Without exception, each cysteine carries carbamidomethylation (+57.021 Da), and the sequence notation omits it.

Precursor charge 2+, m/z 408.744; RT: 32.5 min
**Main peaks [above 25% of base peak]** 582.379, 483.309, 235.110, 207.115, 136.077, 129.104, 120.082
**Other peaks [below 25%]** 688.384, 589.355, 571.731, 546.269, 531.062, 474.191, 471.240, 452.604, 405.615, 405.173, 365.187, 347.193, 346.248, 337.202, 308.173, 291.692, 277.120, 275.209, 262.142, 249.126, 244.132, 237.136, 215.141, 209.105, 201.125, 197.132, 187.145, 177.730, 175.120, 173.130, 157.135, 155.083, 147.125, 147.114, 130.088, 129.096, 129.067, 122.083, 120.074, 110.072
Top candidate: SFVHAKK, probability 98%
Modified residues: none | Matched intensity: 65% | Cleavages seen: 5 of 6 | From protein: SEC14-like protein 3 (SEC14L3, Q9UDX4) | Location: 370-376 | Neutral mass: 815.473 Da
Fragment matches:
110.072: imm(H)
120.082: imm(F)
129.104: y(1)-18
130.088: y(1)-17
147.114: y(1)
207.115: a(2)
209.105: int HA
235.110: b(2)
237.136: int VH
275.209: y(2)
291.692: y(5)^2
308.173: int VHA
337.202: int HAK
346.248: y(3)
471.240: b(4)
483.309: y(4)
582.379: y(5)

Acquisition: Origin (species): Homo sapiens. Fragmentation method: HCD.